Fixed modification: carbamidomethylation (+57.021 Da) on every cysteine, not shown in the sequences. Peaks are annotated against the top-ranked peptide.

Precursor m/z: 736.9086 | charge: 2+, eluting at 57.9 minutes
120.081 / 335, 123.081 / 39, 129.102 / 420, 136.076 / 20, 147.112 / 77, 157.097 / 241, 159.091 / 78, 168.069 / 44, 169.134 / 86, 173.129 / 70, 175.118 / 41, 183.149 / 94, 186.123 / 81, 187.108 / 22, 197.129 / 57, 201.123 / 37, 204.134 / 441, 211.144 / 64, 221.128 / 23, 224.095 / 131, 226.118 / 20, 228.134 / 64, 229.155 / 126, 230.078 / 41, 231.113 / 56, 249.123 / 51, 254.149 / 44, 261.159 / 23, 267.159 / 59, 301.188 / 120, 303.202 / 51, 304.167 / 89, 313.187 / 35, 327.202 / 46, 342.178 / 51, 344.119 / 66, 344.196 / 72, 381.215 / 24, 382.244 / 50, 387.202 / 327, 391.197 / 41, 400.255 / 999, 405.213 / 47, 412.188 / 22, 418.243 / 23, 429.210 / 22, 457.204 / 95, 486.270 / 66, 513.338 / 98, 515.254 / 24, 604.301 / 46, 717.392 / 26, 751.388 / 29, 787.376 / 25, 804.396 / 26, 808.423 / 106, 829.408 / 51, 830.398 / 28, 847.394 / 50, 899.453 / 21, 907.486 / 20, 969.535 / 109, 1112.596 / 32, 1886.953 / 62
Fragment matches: 147.112 -> y1, 204.134 -> y2, 303.202 -> y3, 400.255 -> y4, 513.338 -> y5, 969.535 -> y9, 157.097 -> b1, 304.167 -> b2, 405.213 -> b3, 847.394 -> b7, 186.123 -> y2-H2O, 187.108 -> y2-NH3, 382.244 -> y4-H2O, 387.202 -> b3-H2O, 486.270 -> b4-H2O, 129.102 -> a1, 169.134 -> internal-PV-CO, 173.129 -> internal-TV-CO, 183.149 -> internal-LP-CO, 197.129 -> internal-PV, 201.123 -> internal-TV, 211.144 -> internal-LP, 221.128 -> internal-FT-CO, 228.134 -> internal-NL, 230.078 -> internal-DN, 231.113 -> internal-FT-H2O, 249.123 -> internal-FT, 254.149 -> internal-PVG, 342.178 -> internal-NNL, 344.119 -> internal-DNN, 457.204 -> internal-DNNL, 120.081 -> F immonium
Matches:
  [Carbamyl]-IFTVDNNLLPVGK (90%)
Modifications: carbamylation on the N-terminus
Formula: C67H109N17O20
Calculated monoisotopic mass: 1471.8035 Da
Explained intensity: 75%
Bond coverage: 10 of 12
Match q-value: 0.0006
Protein match: Complement C3 (C3, P01027)
Measured neutral mass: 1471.803 Da
Stretches of unproven order: D5-N7

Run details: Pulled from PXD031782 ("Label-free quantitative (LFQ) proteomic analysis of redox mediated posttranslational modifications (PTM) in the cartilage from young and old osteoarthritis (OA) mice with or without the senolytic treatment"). Organism of origin: Mus musculus. Experimental condition: strain: C57BL/6; material: knee joint cartilage; health: osteoarthritis (anterior cruciate ligament transection). The protein sample was treated with trypsin for digestion. Which instrument? Q Exactive HF.